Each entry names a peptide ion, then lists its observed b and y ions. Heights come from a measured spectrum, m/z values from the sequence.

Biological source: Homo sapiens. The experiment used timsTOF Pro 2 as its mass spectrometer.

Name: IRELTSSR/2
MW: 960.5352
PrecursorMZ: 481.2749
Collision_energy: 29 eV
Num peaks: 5
450.231 100 y4
563.315 46 y5
613.367 44 b5
700.399 57 b6
787.431 82 b7

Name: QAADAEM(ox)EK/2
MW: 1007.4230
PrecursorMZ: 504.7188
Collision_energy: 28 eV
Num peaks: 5
623.271 82 y5
738.297 77 y6
809.335 100 y7
862.325 46 b8
880.372 87 y8

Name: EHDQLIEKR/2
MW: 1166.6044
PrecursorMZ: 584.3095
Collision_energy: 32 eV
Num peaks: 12
267.109 58 b2
303.214 85 y2
382.136 91 b3
432.257 71 y3
510.194 98 b4
545.341 92 y4
623.278 64 b5
658.425 73 y5
736.362 96 b6
786.483 100 y6
865.405 99 b7
901.510 88 y7

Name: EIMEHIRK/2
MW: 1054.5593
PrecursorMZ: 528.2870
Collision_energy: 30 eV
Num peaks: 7
303.214 88 y2
553.357 41 y4
640.276 91 b5
682.399 83 y5
753.360 100 b6
813.440 79 y6
909.461 77 b7

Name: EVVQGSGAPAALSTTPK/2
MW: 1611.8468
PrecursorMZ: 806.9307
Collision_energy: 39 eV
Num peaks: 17
328.187 41 b3
456.245 43 b4
513.267 26 b5
600.299 54 b6
646.377 21 y6
717.414 44 y7
728.357 100 b8
788.451 44 y8
885.504 47 y9
956.541 19 y10
1013.563 50 y11
1080.568 48 b12
1100.595 19 y12
1157.616 27 y13
1167.600 38 b13
1268.648 40 b14
1285.675 41 y14

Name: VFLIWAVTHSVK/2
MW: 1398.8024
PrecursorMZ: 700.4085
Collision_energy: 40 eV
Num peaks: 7
360.228 62 b3
670.388 84 y6
730.429 72 b6
741.425 100 y7
927.505 80 y8
1040.589 39 y9
1153.673 25 y10